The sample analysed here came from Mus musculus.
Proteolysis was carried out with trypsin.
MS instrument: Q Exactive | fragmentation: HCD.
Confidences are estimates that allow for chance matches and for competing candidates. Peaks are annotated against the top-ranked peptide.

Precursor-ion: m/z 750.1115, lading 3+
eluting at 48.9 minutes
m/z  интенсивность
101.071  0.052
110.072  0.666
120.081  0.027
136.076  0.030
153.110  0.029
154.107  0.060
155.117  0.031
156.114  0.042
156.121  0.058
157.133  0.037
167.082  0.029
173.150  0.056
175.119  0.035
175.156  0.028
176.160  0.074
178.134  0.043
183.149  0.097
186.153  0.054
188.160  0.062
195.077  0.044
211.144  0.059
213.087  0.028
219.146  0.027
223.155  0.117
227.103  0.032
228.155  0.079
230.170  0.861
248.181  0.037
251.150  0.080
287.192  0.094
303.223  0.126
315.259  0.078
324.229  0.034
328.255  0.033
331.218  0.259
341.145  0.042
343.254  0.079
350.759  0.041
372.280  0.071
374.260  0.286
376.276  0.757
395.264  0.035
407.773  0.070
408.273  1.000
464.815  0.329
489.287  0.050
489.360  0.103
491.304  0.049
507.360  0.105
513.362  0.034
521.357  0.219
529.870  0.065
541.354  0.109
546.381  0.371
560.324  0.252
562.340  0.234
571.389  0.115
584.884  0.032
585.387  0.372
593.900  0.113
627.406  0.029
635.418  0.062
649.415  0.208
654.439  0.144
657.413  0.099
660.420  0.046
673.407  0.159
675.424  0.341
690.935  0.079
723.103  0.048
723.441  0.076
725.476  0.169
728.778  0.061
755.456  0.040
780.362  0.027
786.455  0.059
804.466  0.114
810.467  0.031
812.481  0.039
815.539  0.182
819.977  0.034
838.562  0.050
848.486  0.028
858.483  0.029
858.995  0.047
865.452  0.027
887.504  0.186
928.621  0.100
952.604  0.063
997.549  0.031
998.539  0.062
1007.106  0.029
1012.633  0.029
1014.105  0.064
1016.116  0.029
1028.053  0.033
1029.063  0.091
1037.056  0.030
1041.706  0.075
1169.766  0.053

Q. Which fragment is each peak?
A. 376.276 -> y1, 489.360 -> y2, 546.381 -> y3, 675.424 -> y4, 804.466 -> y5, 343.254 -> b1, 350.759 -> b2 2+, 815.539 -> b3, 408.273 -> b3 2+, 928.621 -> b4, 464.815 -> b4 2+, 1041.706 -> b5, 521.357 -> b5 2+, 1169.766 -> b6, 585.387 -> b6 2+, 649.415 -> b7 2+, 657.413 -> y4-H2O, 786.455 -> y5-H2O, 887.504 -> y6-CH4SO, 315.259 -> a1, 728.778 -> prec-CH4SO 3+, 101.071 -> Q immonium, 230.170 -> intact tag

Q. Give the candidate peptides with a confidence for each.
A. [TMT6plex]-IK[TMT6plex]DLLQQM[Oxidation]EEGLK[TMT6plex]
Est. probability: 99%